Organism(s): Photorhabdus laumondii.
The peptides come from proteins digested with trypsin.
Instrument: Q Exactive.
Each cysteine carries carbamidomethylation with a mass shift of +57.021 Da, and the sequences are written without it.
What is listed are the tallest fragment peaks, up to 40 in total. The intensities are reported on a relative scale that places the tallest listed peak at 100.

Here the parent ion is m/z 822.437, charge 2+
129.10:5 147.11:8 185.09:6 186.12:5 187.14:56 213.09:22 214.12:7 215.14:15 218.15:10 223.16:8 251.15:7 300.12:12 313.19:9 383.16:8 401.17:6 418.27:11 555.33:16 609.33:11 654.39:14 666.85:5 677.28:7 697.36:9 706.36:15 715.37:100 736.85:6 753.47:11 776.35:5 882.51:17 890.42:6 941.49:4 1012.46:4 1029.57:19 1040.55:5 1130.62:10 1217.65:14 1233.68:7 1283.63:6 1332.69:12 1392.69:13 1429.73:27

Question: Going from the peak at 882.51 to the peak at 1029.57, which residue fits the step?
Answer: The spacing comes out at 147.06. That corresponds to phenylalanine (F), residue mass 147.07.

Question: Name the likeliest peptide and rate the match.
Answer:
1) TLPDSTFEVVHSLAK - confident

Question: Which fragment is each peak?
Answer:
ion	m/z
y1-H2O	129.10
y1	147.11
int(PD-CO)	185.09
a2	187.14
int(PD)	213.09
b2	215.14
y2	218.15
int(PDS)	300.12
int(PDST)	401.17
y4	418.27
y5	555.33
y11 2+	609.33
y6	654.39
y12 2+	666.85
int(PDSTFE)	677.28
y13-H2O 2+	706.36
y13 2+	715.37
y7	753.47
y8	882.51
y9	1029.57
y10	1130.62
y11	1217.65
y12	1332.69
y13	1429.73

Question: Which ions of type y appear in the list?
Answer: y1, y2, y4, y5, y6, y7, y8, y9, y10, y11, y12 and y13.